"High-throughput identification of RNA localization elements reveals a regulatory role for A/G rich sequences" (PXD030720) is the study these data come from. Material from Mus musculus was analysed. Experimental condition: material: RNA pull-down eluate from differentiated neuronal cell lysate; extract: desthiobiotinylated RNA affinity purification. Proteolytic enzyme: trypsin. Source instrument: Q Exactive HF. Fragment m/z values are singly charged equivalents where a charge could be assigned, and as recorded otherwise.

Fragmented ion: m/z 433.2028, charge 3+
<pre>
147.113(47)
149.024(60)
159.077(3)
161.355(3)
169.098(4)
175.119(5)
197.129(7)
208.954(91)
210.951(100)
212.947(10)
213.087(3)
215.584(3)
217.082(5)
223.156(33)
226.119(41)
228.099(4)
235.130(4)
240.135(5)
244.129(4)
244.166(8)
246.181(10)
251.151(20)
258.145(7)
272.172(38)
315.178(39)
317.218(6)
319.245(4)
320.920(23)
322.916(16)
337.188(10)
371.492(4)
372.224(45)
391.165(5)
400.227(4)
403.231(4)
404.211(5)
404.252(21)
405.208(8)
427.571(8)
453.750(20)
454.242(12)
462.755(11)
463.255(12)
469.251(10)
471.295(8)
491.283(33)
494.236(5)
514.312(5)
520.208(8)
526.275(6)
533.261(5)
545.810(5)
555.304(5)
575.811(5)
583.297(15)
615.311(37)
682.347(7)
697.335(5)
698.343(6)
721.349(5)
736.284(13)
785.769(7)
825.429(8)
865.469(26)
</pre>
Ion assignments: 147.11 y1 +K, 246.18 y2 +V, 317.22 y3 +A, 404.25 y4 +S, 491.28 y5 +S, 391.17 b3 +KM[Oxidation]D, 520.21 b4 +E, 736.28 b6 +TD
ID: KM[Oxidation]DETDASSAVK (prob. 90%)
Chemical formula: C51H88N14O23S; Bonds covered: 8 of 11; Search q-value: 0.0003; Measured neutral mass: 1296.587 Da